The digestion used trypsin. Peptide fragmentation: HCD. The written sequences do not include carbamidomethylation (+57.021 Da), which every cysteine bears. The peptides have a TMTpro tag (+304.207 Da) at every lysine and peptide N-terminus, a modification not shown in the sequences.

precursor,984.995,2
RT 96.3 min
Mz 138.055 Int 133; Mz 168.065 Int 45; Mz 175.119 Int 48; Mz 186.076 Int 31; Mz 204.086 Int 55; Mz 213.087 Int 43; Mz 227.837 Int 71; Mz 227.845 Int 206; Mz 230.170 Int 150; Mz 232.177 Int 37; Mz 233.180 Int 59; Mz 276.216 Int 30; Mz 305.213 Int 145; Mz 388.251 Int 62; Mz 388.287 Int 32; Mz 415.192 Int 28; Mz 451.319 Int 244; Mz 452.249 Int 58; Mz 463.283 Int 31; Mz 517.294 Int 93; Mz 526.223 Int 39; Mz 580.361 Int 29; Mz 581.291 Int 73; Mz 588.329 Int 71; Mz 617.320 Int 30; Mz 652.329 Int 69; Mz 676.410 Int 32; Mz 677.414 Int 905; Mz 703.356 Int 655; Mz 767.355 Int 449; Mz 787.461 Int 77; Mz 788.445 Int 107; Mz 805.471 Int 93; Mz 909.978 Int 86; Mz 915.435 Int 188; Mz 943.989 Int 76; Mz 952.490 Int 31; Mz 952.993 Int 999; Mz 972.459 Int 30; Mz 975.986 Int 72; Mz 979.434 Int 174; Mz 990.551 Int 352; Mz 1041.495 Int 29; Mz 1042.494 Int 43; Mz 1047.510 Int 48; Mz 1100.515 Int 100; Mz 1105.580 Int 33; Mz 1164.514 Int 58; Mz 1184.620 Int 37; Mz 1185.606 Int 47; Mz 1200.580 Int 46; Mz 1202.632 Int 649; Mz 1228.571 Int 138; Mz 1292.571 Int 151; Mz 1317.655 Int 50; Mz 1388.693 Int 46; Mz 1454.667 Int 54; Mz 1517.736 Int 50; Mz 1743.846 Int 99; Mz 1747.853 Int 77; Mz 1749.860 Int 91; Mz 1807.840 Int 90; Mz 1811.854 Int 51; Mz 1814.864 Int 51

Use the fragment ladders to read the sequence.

The precursor appears at m/z 984.995 with charge 2+; its neutral mass is 1967.975 Da.

Start at 19.018 (water plus a proton) and follow the y series from the C-terminus:
y1 451.319: +432.301 = K(+304.21)
y2 580.361: +129.042 = E
y3 677.414: +97.053 = P
y4 805.471: +128.057 = Q
y6 990.551: +185.080 = a gap (could be A + N, or G + Q, in either order)
y7 1105.580: +115.029 = D
y8 1202.632: +97.052 = P
y9 1317.655: +115.023 = D
y10 1388.693: +71.038 = A
y11 1517.736: +129.043 = E
Difference between MH+ and the last y ion: 451.25 = M(+15.99) with the terminal +304.21

With a proton (1.007) as the starting point, the b ladder from the N-terminus reads:
b1 452.249: +451.242 = M(+15.99) with the terminal +304.21
b2 581.291: +129.042 = E
b3 652.329: +71.038 = A
b4 767.355: +115.026 = D
b6 979.434: +212.079 = a gap (could be D + P, in either order)
b8 1164.514: +185.080 = a gap (could be A + N, or G + Q, in either order)
b9 1292.571: +128.057 = Q
From the final b ion to the full peptide (MH+, water subtracted): 658.40 = a gap that this step does not resolve

From these steps alone: M[Oxidation]EADPD<gap 185.080>QPEK.

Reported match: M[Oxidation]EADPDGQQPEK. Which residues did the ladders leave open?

- GQ: calculated 185.080, observed 185.080
Peptide mass: 1967.976 Da (calculated).

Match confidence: 99%
Identified fragments: internal DP 213.087, tag ion 305.213, y1 451.319, b1 452.249, b2-CH4SO 517.294, internal PDGQQ 526.223, y2 580.361, b2 581.291, b3-CH4SO 588.329, b3 652.329, y3 677.414, b4-CH4SO 703.356, b4 767.355, y4-H2O 787.461, y4-NH3 788.445, y4 805.471, b6-CH4SO 915.435, precursor-CH4SO^2 952.993, b7-CH4SO 972.459, precursor-H2O^2 975.986, b6 979.434, y6 990.551, b8-CH4SO 1100.515, y7 1105.580, b8 1164.514, y8-H2O 1184.620, y8-NH3 1185.606, y8 1202.632, b9-CH4SO 1228.571, b9 1292.571, y9 1317.655, y10 1388.693, b11-CH4SO 1454.667, y11 1517.736